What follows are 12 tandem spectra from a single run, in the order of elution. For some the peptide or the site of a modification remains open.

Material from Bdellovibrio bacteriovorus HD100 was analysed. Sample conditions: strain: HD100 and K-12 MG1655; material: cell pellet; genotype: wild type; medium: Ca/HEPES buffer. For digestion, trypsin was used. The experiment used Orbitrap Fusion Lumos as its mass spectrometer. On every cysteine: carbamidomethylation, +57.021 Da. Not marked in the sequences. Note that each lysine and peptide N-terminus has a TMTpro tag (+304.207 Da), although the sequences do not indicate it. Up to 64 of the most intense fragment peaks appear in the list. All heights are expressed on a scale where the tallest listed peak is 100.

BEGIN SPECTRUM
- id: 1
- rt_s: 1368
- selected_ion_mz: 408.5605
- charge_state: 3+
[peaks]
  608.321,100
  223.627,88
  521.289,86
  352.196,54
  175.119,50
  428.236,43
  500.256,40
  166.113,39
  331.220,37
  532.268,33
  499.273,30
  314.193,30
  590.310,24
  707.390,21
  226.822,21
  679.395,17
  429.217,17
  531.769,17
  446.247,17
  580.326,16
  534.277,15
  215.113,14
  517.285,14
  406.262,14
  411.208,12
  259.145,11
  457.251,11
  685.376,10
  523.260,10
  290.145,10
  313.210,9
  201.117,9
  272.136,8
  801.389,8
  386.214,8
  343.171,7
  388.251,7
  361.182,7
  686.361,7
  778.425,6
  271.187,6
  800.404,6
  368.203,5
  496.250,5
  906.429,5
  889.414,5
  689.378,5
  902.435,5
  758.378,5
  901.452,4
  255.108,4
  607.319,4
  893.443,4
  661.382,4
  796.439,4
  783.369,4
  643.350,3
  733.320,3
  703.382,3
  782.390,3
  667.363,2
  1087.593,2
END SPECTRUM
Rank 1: none found

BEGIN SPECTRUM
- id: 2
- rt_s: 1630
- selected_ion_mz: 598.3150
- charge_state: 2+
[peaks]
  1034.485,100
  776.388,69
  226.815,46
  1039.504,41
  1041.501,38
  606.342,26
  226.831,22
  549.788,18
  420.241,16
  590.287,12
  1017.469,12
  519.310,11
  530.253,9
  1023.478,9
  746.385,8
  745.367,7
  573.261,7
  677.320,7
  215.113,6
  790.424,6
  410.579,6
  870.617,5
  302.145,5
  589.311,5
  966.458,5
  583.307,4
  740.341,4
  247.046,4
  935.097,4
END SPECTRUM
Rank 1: DVSPSSSGR (probable)
Marked peaks: 215.113 (y2-NH3) | 302.145 (y3-NH3) | 420.241 (b1) | 519.310 (b2) | 573.261 (y6-NH3) | 589.311 (prec-H2O 2+) | 590.287 (y6) | 606.342 (b3) | 677.320 (y7) | 776.388 (y8) | 790.424 (b5)

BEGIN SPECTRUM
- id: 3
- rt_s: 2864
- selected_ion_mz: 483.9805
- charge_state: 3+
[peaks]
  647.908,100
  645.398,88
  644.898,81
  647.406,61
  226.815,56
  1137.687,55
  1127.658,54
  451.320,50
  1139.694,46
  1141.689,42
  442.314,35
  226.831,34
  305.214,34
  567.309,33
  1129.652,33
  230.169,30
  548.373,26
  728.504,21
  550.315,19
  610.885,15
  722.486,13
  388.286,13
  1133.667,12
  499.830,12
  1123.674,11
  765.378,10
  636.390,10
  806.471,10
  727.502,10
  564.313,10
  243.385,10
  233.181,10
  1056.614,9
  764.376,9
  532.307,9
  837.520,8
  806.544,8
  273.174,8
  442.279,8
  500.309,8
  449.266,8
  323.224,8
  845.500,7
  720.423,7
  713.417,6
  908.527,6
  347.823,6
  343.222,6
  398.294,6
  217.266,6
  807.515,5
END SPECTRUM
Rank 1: no confident match

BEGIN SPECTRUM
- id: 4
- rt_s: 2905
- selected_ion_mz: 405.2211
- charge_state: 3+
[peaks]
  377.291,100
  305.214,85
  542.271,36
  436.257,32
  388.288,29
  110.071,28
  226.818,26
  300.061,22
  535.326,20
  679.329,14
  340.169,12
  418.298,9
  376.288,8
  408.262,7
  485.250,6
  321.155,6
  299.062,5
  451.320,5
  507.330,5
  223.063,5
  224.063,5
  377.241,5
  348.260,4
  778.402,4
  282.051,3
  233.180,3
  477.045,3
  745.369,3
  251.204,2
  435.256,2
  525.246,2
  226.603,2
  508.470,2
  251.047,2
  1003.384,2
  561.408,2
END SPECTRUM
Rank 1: MVHGFYR (likely)
Marked peaks: 110.071 (imm. H) | 305.214 (cleaved tag) | 321.155 (y2-NH3) | 340.169 (y5 2+) | 408.262 (a1) | 436.257 (b1) | 485.250 (y3) | 507.330 (a2) | 525.246 (y4-NH3) | 535.326 (b2) | 542.271 (y4) | 679.329 (y5) | 778.402 (y6)

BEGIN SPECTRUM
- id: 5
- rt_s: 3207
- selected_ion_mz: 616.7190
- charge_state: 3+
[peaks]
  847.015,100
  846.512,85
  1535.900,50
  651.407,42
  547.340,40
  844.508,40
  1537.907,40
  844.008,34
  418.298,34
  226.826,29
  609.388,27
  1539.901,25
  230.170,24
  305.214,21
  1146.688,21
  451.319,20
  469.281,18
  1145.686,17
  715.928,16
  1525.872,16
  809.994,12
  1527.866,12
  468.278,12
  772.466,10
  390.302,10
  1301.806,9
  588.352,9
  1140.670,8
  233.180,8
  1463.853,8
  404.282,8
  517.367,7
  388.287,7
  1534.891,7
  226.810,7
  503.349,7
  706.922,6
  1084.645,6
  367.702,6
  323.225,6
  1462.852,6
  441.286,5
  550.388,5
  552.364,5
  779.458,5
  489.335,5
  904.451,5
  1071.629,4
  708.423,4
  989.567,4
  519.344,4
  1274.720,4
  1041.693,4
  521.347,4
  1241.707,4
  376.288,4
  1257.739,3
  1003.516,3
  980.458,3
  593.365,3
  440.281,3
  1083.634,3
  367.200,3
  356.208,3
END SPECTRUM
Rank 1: LEPYKGTK (probable)
Marked peaks: 305.214 (cleaved tag) | 390.302 (a1) | 418.298 (b1) | 451.319 (y1) | 519.344 (a2) | 521.347 (y4 2+) | 547.340 (b2) | 552.364 (y2) | 609.388 (y3) | 651.407 (y6 2+) | 706.922 (y7-H2O 2+) | 715.928 (y7 2+) | 1041.693 (y4) | 1301.806 (y6)

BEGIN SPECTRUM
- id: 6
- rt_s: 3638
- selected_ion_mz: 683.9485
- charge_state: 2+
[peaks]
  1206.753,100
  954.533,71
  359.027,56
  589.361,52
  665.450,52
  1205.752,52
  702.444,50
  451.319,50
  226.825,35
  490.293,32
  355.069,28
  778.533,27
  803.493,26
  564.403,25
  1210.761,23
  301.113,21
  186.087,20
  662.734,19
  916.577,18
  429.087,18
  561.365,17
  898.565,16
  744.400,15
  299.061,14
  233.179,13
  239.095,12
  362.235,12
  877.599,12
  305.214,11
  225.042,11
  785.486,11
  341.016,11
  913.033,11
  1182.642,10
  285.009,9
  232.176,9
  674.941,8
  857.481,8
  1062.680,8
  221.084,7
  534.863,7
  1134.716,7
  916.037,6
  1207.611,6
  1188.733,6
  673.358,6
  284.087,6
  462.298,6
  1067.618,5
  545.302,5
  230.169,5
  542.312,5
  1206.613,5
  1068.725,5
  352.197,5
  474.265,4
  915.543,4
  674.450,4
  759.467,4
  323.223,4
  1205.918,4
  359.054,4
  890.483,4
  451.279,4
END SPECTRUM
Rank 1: GQVITLK (possible) or GQVITIK (possible)
Marked peaks, taking the likeliest candidate: 305.214 (cleaved tag) | 362.235 (b1) | 451.319 (y1) | 462.298 (a2) | 490.293 (b2) | 561.365 (a3) | 564.403 (y2) | 589.361 (b3) | 665.450 (y3) | 674.450 (a4) | 674.941 (prec-H2O 2+) | 702.444 (b4) | 778.533 (y4) | 785.486 (b5-H2O) | 803.493 (b5) | 877.599 (y5) | 898.565 (b6-H2O) | 916.577 (b6)

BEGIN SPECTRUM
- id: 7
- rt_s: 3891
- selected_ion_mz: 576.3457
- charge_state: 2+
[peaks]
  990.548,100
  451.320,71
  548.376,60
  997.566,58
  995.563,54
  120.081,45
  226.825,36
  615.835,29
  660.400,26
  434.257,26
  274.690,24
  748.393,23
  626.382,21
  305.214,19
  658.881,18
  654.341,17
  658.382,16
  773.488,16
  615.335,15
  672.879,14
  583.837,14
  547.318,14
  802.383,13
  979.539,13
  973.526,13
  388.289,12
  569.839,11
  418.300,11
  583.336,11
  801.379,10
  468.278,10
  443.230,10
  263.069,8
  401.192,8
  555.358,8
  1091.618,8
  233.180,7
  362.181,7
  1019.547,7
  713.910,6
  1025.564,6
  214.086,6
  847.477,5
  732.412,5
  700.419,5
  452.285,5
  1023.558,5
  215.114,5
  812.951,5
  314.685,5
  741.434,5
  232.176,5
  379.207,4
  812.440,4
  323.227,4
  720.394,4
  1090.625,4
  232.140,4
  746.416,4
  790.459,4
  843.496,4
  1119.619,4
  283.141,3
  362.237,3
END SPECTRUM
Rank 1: GGGALLFGR (likely)
Marked peaks: 120.081 (imm. F) | 215.114 (y2-NH3) | 232.140 (y2) | 305.214 (cleaved tag) | 362.181 (y3-NH3) | 362.237 (b1) | 379.207 (y3) | 547.318 (b4) | 660.400 (b5) | 773.488 (b6) | 790.459 (y8)

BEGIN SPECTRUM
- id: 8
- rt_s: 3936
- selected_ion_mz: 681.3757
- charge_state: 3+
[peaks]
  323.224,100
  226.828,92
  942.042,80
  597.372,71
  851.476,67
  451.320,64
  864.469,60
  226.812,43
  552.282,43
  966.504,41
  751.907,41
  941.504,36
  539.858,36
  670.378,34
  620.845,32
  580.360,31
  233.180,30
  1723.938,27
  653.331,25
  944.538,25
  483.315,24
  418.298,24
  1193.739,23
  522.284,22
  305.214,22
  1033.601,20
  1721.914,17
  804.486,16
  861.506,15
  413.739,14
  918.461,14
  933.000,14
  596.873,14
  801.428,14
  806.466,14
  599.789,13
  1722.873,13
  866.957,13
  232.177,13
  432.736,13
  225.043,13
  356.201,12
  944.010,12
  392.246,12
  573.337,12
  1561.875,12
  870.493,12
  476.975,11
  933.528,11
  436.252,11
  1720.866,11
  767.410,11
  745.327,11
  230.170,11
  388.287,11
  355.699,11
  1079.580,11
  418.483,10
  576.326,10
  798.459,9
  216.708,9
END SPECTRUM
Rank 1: no reliable match

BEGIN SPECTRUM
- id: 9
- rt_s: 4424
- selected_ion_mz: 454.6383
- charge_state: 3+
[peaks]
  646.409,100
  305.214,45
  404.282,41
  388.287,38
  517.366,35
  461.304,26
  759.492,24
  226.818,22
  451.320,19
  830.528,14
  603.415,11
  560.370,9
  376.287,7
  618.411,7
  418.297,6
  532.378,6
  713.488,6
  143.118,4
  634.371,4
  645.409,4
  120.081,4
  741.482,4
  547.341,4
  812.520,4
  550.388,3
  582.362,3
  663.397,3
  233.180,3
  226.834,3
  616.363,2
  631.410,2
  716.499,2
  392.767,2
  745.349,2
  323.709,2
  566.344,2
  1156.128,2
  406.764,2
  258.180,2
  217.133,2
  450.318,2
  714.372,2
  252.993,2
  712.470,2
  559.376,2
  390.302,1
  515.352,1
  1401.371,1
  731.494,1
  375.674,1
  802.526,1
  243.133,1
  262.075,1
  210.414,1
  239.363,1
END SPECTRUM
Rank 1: LPSIPVK (unlikely) or LPSLPVK (unlikely)
Marked peaks, taking the likeliest candidate: 305.214 (cleaved tag) | 390.302 (a1) | 418.297 (b1) | 451.320 (y1) | 515.352 (b2) | 532.378 (y2-H2O) | 550.388 (y2) | 812.520 (b5) | 830.528 (y5-NH3)

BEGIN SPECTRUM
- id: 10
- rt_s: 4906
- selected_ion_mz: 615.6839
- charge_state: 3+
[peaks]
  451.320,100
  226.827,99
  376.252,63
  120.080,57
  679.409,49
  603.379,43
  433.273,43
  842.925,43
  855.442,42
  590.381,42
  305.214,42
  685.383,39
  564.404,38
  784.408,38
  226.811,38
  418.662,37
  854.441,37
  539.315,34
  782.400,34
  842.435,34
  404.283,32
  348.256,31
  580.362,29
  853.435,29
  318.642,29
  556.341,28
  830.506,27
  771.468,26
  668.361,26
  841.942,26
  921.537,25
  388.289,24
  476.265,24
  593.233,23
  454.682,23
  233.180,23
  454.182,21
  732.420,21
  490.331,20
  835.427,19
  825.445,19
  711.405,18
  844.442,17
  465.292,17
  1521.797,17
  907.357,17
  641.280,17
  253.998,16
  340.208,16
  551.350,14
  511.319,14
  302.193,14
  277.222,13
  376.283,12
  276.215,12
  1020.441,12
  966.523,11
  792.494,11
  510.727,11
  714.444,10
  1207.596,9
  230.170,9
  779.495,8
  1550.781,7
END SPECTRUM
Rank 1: VFQLEVNMEK (confident)
Marked peaks: 120.080 (imm. F) | 305.214 (cleaved tag) | 404.283 (b1) | 451.320 (y1) | 551.350 (b2) | 580.362 (y2) | 679.409 (b3) | 711.405 (y3) | 792.494 (b4) | 825.445 (y4) | 921.537 (b5)

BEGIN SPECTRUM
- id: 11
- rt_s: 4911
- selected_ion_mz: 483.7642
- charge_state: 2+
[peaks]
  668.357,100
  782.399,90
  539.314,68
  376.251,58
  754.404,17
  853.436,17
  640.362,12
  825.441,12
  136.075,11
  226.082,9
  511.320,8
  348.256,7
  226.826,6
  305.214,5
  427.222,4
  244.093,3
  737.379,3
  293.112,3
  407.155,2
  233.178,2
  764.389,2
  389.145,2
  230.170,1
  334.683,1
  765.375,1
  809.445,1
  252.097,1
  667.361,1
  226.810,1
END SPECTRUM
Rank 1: no reliable match

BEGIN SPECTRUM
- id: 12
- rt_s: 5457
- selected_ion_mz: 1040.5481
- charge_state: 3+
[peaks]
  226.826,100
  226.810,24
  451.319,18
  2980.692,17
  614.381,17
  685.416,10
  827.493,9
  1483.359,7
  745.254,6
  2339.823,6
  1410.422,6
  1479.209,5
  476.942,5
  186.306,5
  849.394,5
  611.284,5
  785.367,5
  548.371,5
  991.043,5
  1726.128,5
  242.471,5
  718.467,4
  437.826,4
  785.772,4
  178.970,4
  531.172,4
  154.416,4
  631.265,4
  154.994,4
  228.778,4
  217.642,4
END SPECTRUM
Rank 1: not identified